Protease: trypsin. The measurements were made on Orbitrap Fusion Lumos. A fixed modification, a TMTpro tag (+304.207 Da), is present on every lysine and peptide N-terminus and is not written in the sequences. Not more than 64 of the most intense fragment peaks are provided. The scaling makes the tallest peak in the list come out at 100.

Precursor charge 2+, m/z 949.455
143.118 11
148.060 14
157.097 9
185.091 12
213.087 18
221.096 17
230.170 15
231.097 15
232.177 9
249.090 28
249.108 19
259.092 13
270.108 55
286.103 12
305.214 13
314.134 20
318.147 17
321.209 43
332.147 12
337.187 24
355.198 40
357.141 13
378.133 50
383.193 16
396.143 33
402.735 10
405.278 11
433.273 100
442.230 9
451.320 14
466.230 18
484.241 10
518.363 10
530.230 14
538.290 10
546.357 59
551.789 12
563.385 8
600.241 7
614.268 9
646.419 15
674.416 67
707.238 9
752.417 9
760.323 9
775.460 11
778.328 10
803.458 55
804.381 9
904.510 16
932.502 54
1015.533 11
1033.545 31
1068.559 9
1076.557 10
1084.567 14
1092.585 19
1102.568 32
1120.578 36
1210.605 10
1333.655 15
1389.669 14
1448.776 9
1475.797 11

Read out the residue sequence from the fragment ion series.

Converting the precursor at m/z 949.455 (2+) to neutral mass gives 1896.895 Da.

y series, C-terminal end first, starting from the mass of water plus a proton (19.018):
y1 148.060: +129.042 = E
y2 249.108: +101.048 = T
y3 396.143: +147.035 = M(+15.99)
y ion 778.328: +382.185 = a stretch that the mass alone does not identify
Interval from the last y ion to the full peptide (MH+): 1119.57 = a stretch that the mass alone does not identify

The b-ion series, read from the N-terminus, with a start of 1.007 (one proton):
b1 433.273: +432.266 = Q with the terminal +304.21
b2 546.357: +113.084 = L/I
b3 674.416: +128.059 = Q
b4 803.458: +129.042 = E
b5 932.502: +129.044 = E
b6 1033.545: +101.043 = T
b7 1120.578: +87.033 = S
b ion 1389.669: +269.091 = a stretch that the mass alone does not identify

Across the two ladders, b 1389.669 to the complement of y 396.143: 113.10 = L/I

Reading, N- to C-terminus: QLQEETS[269.091]LM(+15.99)TE (unresolved stretches are given as masses). I and L are not distinguished.

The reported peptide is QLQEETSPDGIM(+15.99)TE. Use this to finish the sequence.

- PDG: calculated 269.101, observed 269.091
Peptide mass: 1896.895 Da (calculated).

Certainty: secure, 99%
Annotated peaks: {"b1": 433.273, "b3": 674.416, "b2": 546.357, "int. PDG": 270.108, "b4": 803.458, "b5": 932.502, "y3-H2O": 378.133, "b7": 1120.578, "y3": 396.143, "b7-H2O": 1102.568, "b6": 1033.545, "int. M(+15.99)T": 249.090, "y2": 249.108, "a7": 1092.585, "int. PD": 213.087, "int. M(+15.99)T-CO": 221.096, "int. GIM(+15.99)": 318.147, "int. PDGI": 383.193, "a5": 904.510, "a3": 646.419, "y2-H2O": 231.097, "y1": 148.060, "b10": 1389.669, "int. PDGIM(+15.99)": 530.230, "intact tag": 305.214, "int. SPDG": 357.141, "int. EE": 259.092, "int. SP": 185.091, "y3-CH4SO": 332.147, "a4": 775.460, "a1": 405.278, "b6-H2O": 1015.533, "y7": 778.328, "a2": 518.363, "y7-H2O": 760.323, "int. SP-CO": 157.097}